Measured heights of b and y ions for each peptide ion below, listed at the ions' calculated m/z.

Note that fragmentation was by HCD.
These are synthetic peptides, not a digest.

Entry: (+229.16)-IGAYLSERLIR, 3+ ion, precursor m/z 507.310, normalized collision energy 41
- 175.119 | 999 <y1+>
- 279.198 | 125 <y4++>
- 288.203 | 100 <y2+>
- 343.254 | 112 <b1+>
- 343.719 | 25 <y5++>
- 387.235 | 12 <y6++>
- 400.276 | 262 <b2+>
- 401.287 | 225 <y3+>
- 443.777 | 25 <y7++>
- 471.313 | 961 <b3+>
- 525.309 | 25 <y8++>
- 560.322 | 200 <b8++>
- 560.827 | 187 <y9++>
- 589.338 | 150 <y10++>
- 616.864 | 37 <b9++>
- 634.376 | 587 <b4+>
- 673.406 | 62 <b10++>
- 747.460 | 62 <b5+>
- 773.463 | 37 <y6+>
- 834.492 | 37 <b6+>
- 886.547 | 25 <y7+>
- 963.535 | 25 <b7+>
- 1049.610 | 25 <y8+>
- 1119.636 | 25 <b8+>
- 1177.669 | 37 <y10+>

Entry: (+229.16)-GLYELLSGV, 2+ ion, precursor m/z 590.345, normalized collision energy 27
- 118.086 | 140 <y1+>
- 175.108 | 230 <y2+>
- 262.140 | 340 <y3+>
- 375.224 | 50 <y4+>
- 563.339 | 70 <b3+>
- 692.382 | 509 <b4+>
- 805.466 | 999 <b5+>
- 918.550 | 579 <b6+>
- 1005.582 | 150 <b7+>
- 1062.603 | 70 <b8+>

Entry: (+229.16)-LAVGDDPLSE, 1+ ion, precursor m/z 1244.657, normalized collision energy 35
- 235.092 | 30 <y2+>
- 343.254 | 669 <b1+>
- 414.291 | 999 <b2+>
- 445.229 | 70 <y4+>
- 513.360 | 390 <b3+>
- 570.381 | 110 <b4+>
- 685.408 | 440 <b5+>
- 800.435 | 839 <b6+>
- 897.488 | 40 <b7+>
- 1010.572 | 40 <b8+>
- 1097.604 | 10 <b9+>

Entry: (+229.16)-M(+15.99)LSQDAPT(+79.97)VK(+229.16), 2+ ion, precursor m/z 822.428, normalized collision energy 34
- 376.276 | 999 <y1+>
- 377.206 | 300 <b1+>
- 475.344 | 759 <y2+>
- 490.290 | 120 <b2+>
- 577.322 | 90 <b3+>
- 705.380 | 90 <b4+>
- 753.411 | 50 <y4+>
- 820.407 | 370 <b5+>
- 824.448 | 90 <y5+>
- 891.444 | 230 <b6+>

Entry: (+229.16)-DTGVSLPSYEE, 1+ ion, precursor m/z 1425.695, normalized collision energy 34
- 345.197 | 280 <b1+>
- 440.166 | 20 <y3+>
- 446.245 | 100 <b2+>
- 503.266 | 270 <b3+>
- 602.335 | 440 <b4+>
- 624.251 | 120 <y5+>
- 689.367 | 999 <b5+>
- 737.335 | 20 <y6+>
- 802.451 | 470 <b6+>
- 899.504 | 30 <b7+>
- 986.536 | 80 <b8+>
- 1149.599 | 20 <b9+>
- 1278.641 | 40 <b10+>

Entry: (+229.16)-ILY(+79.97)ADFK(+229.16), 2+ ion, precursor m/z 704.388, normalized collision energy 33
- 343.254 | 639 <b1+>
- 376.276 | 230 <y1+>
- 456.338 | 240 <b2+>
- 523.344 | 999 <y2+>
- 533.265 | 20 <y6++>
- 638.371 | 110 <y3+>
- 699.368 | 120 <b3+>
- 709.408 | 160 <y4+>
- 770.405 | 60 <b4+>
- 885.432 | 569 <b5+>
- 952.438 | 140 <y5+>
- 1032.500 | 60 <b6+>
- 1065.522 | 340 <y6+>

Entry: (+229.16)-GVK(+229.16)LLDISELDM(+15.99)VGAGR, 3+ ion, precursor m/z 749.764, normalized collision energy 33
- 175.119 | 40 <y1+>
- 232.140 | 10 <y2+>
- 360.199 | 50 <y4+>
- 372.263 | 40 <b3++>
- 386.260 | 20 <b2+>
- 428.805 | 90 <b4++>
- 459.267 | 30 <y5+>
- 485.347 | 180 <b5++>
- 542.860 | 999 <b6++>
- 599.402 | 150 <b7++>
- 606.303 | 110 <y6+>
- 642.918 | 100 <b8++>
- 707.440 | 220 <b9++>
- 721.330 | 30 <y7+>
- 763.982 | 100 <b10++>
- 821.495 | 310 <b11++>
- 834.414 | 30 <y8+>
- 895.013 | 40 <b12++>
- 931.516 | 10 <y15++>
- 944.547 | 10 <b13++>
- 963.456 | 10 <y9+>
- 1037.087 | 20 <b16++>
- 1050.488 | 30 <y10+>
- 1084.713 | 10 <b6+>
- 1163.573 | 60 <y11+>
- 1278.599 | 20 <y12+>